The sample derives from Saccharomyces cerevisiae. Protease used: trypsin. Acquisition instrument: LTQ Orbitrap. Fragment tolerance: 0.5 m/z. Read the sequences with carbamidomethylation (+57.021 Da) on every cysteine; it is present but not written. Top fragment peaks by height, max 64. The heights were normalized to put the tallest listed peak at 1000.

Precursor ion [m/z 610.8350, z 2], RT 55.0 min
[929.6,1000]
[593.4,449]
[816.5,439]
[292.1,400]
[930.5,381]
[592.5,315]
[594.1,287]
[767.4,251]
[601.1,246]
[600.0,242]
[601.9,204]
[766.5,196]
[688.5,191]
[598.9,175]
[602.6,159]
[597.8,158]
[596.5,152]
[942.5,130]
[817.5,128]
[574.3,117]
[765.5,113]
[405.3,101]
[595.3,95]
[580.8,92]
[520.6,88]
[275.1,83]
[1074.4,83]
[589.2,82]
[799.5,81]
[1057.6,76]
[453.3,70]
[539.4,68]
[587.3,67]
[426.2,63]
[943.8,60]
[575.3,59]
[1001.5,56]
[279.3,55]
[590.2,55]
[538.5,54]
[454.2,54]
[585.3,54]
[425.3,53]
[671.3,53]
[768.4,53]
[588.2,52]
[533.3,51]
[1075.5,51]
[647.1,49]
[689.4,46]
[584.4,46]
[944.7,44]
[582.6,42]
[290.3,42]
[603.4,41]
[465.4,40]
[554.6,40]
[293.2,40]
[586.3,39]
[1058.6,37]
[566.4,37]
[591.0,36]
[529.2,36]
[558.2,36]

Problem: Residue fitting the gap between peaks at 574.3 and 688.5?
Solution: The residue matching the gap of 114.2 is asparagine (N), residue mass 114.0.

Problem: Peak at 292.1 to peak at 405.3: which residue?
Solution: Subtraction gives 113.2, which matches the residue mass of leucine or isoleucine (L/I) (113.1).

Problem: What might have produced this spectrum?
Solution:
- YQIQNSNLIK	very high, 99%

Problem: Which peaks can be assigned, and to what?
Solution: [(574.3, "y5"), (688.5, "y6"), (816.5, "y7"), (929.6, "y8"), (465.4, "y8++"), (292.1, "b2"), (405.3, "b3"), (533.3, "b4"), (799.5, "y7-NH3"), (520.6, "y9-H2O++"), (275.1, "b2-NH3"), (575.3, "y5 M+1"), (689.4, "y6 M+1"), (817.5, "y7 M+1"), (930.5, "y8 M+1")]

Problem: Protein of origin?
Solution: mRNA 3'-end-processing protein RNA14 (RNA14, P25298), residues 563 to 572.

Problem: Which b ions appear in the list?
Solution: b2, b3 and b4.

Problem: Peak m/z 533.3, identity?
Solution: For m/z 533.3, the assignment is b4: the first 4 residues (YQIQ), charge 1+.

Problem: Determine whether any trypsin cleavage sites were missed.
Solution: No missed sites.